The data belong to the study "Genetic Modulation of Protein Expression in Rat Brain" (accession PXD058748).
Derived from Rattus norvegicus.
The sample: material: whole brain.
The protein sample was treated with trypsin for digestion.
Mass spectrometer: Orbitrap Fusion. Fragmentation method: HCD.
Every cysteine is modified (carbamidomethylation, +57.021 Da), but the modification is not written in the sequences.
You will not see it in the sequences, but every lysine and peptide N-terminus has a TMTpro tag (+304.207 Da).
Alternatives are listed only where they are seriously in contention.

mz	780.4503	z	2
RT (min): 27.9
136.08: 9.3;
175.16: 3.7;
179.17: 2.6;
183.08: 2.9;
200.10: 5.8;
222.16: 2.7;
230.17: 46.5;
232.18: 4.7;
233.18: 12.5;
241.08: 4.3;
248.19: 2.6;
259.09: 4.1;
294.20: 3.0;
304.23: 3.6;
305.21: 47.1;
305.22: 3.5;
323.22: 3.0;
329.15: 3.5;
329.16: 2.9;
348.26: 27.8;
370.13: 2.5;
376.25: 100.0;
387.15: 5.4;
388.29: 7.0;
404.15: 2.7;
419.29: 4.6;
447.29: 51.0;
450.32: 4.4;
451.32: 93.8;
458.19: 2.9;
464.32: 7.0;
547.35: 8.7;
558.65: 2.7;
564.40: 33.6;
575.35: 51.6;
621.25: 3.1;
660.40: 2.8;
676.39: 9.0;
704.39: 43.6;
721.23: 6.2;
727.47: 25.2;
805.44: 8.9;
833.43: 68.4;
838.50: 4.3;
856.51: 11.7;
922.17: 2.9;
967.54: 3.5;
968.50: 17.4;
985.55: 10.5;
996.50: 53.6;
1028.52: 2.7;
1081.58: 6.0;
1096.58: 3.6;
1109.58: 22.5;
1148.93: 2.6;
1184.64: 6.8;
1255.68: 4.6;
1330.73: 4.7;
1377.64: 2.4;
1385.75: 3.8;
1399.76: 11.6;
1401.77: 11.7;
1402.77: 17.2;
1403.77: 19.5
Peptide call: AAQEEYIK, very high
Modifications: only the fixed ones; Elemental formula: C58[13C]14H116N12[15N]4O21; Theoretical neutral mass: 1558.8852 Da; Matched intensity: 78%; Cleavages seen: 7 of 7; Measured neutral mass: 1558.886 Da; Order not fixed by the main ion series: none
Labelled peaks: 136.08 = Imm-Y, 200.10 = internal AQ, 241.08 = internal EE-H2O, 259.09 = internal EE, 305.21 = tag ion, 329.15 = internal AQE, 348.26 = a1, 376.25 = b1, 387.15 = internal QEE, 419.29 = a2, 447.29 = b2, 451.32 = y1, 458.19 = internal AQEE, 547.35 = a3, 564.40 = y2, 575.35 = b3, 676.39 = a4, 704.39 = b4, 727.47 = y3, 805.44 = a5, 833.43 = b5, 838.50 = y4-H2O, 856.51 = y4, 967.54 = y5-H2O, 968.50 = a6, 985.55 = y5, 996.50 = b6, 1081.58 = a7, 1096.58 = y6-NH3, 1109.58 = b7, 1184.64 = y7